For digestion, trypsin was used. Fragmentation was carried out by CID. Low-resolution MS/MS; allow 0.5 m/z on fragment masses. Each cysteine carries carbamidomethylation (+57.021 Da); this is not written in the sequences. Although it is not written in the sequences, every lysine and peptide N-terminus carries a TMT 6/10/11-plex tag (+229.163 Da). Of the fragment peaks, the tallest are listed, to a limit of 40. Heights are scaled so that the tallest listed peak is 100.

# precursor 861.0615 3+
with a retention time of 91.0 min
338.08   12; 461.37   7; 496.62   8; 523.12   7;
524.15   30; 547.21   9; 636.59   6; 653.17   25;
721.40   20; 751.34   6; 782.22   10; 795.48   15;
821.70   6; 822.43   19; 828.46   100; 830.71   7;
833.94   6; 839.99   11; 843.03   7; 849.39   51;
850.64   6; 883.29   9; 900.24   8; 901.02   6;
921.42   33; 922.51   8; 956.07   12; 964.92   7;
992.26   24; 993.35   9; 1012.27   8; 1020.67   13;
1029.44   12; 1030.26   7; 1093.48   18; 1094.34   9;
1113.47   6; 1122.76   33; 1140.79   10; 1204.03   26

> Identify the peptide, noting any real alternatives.
TQYEAVATSNM[+15.9949]QETEEWYR - 0.99

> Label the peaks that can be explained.
b17++ (1122.76), b6 (921.42), y3 (524.15), b18++ (1204.03), y4 (653.17), b11++ (721.40), b5 or y13-NH3++ (822.43), b8 (1093.48), y12++ (795.48), b15-H2O++ (956.07), b16++ (1029.44), y2 (338.08), y5 (782.22), b8 iso1 (1094.34), b8++ (547.21), y6 (883.29), b6 iso1 (922.51), y7 (1012.27), b14++ (900.24), b15++ (964.92), y13++ (830.71), b17-H2O++ (1113.47), b4 (751.34), y13-H2O++ (821.70)

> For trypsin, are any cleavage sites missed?
The peptide contains none.

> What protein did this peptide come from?
Glial fibrillary acidic protein (Gfap, P03995, Mus musculus), residues 237 to 255.

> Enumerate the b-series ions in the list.
b4, b6, b8, b11, b14, b15, b16, b17 and b18.

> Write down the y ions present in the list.
y2, y3, y4, y5, y6, y7, y12 and y13.